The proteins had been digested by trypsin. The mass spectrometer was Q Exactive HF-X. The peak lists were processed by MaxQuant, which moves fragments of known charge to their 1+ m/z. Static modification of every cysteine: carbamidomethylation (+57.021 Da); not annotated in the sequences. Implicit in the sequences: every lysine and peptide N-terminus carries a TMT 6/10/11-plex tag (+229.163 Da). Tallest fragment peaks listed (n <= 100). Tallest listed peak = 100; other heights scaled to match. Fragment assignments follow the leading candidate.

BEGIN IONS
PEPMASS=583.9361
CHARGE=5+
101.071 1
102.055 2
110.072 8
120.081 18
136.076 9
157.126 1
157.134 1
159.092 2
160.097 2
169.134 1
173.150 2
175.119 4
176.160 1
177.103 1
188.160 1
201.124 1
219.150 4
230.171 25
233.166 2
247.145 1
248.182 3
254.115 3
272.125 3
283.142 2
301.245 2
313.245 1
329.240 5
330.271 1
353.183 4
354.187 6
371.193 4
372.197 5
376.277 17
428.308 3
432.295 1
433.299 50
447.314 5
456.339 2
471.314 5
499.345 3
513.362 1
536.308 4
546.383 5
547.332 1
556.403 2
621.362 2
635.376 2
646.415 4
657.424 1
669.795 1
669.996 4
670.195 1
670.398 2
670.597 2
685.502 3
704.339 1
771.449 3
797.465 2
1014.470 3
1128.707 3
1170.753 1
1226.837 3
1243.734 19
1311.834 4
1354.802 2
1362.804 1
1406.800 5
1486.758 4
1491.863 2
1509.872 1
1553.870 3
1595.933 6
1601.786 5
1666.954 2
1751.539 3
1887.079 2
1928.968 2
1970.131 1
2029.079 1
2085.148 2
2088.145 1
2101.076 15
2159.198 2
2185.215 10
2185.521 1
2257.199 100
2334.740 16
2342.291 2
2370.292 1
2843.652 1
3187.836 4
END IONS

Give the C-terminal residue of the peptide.
Lysine, symbol K.

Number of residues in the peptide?
The peptide has 19 residues.

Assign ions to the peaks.
376.277 y1 +K, 433.299 y2 +G, 546.383 y3 +L, 1362.804 y10, 1509.872 y11 +F, 329.240 b1 +V, 428.308 b2 +V, 771.449 b5 +LDD, 1128.707 b6 +K, 1243.734 b7 +D, 1406.800 b8 +Y, 1553.870 b9 +F, 1666.954 b10 +L, 1970.131 b12 +FR, 2085.148 b13 +D, 2257.199 b15 +GD, 2370.292 b16 +I, 1491.863 y11-H2O, 301.245 a1, 2342.291 a16, 120.081 Imm-F, 136.076 Imm-Y, 230.171 whole tag

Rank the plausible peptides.
VVLDDKDYFLFRDGDILGK
Chance of being right: 0.99
Also possible: n/a

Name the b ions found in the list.
b1, b2, b5, b6, b7, b8, b9, b10, b12, b13, b15 and b16.